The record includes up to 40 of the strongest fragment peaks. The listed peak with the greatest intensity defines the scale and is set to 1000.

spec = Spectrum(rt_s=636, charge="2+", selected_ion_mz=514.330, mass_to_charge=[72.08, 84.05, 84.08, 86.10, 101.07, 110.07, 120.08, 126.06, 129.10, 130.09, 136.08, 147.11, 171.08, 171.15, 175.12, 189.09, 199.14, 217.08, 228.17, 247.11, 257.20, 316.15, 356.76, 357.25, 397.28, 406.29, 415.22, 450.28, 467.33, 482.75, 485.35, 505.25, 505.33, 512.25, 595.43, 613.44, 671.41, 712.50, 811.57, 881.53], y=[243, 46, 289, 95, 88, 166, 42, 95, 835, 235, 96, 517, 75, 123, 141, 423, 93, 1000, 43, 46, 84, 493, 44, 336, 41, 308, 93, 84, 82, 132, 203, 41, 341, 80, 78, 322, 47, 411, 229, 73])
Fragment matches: y1 = 147.11 | y3 = 357.25 | y4 = 485.35 | y5 = 613.44 | y6 = 712.50 | y6²⁺ = 356.76 | y7 = 811.57 | y7²⁺ = 406.29 | b2 = 217.08 | b3 = 316.15 | b4 = 415.22 | b6 = 671.41 | y1-H2O = 129.10 | y1-NH3 = 130.09 | y4-H2O = 467.33 | a2 = 189.09 | p-H2O²⁺ = 505.33 | internal VV-CO = 171.15 | internal VV = 199.14 | internal VK = 228.17 | internal KK = 257.20 | imm V = 72.08 | imm E-H2O = 84.05 | imm K-NH3 = 84.08 | imm L/I = 86.10
Proposed peptides:
  SEVVKKPLK	0.99
Elemental formula: C47H86N12O13 | Calculated monoisotopic mass: 1026.6437 Da | Share of listed intensity explained: 84% | Bonds covered: 6 of 8 | Neutral mass: 1026.645 Da

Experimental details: Protease used: trypsin.